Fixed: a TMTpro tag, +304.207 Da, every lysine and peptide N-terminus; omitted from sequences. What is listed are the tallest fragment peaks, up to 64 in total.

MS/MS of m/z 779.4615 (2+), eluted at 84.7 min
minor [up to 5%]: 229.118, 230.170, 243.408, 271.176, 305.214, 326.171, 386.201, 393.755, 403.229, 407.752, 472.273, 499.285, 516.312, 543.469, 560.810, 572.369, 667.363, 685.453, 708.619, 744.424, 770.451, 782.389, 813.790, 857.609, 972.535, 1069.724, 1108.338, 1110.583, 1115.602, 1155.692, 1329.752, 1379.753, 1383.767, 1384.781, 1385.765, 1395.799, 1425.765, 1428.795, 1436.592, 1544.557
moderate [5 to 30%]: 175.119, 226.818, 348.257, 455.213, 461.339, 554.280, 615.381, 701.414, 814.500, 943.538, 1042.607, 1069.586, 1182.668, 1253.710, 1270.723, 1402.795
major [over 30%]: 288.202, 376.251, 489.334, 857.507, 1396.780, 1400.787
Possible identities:
  ALPDIEVIDLR | 0.99
PTMs: only the fixed ones
Chemical formula: C64[13C]7H121N15[15N]2O21
Precursor error: -0.9 ppm
Share of listed intensity explained: 66%
Cleavages seen: 10 of 10
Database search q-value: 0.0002
From protein: Replication restart protein PriA (priA, Q6MGZ0)
Position in protein: 314-324
Precursor neutral mass: 1556.908 Da
Assignments: 288.202 -> y2, 857.507 -> y7, 376.251 -> b1, 489.334 -> b2, 1069.586 -> y9, 701.414 -> b4, 1270.723 -> b9, 943.538 -> b6, 615.381 -> y5, 175.119 -> y1, 1182.668 -> y10, 554.280 -> int. PDIEV, 348.257 -> a1, 814.500 -> b5, 1042.607 -> b7, 461.339 -> a2, 455.213 -> int. PDIE, 403.229 -> y3, 305.214 -> cleaved tag, 271.176 -> y2-NH3, 229.118 -> int. DI, 972.535 -> y8, 516.312 -> y4, 744.424 -> y6, 770.451 -> prec-H2O²⁺, 1155.692 -> b8, 386.201 -> y3-NH3, 326.171 -> int. LPD, 667.363 -> int. PDIEVI, 499.285 -> y4-NH3

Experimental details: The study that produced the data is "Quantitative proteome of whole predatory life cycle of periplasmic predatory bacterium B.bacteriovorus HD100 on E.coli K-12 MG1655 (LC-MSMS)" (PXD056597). organism=Bdellovibrio bacteriovorus HD100. Peptides were produced with trypsin as the protease. Spectra from Orbitrap Fusion Lumos.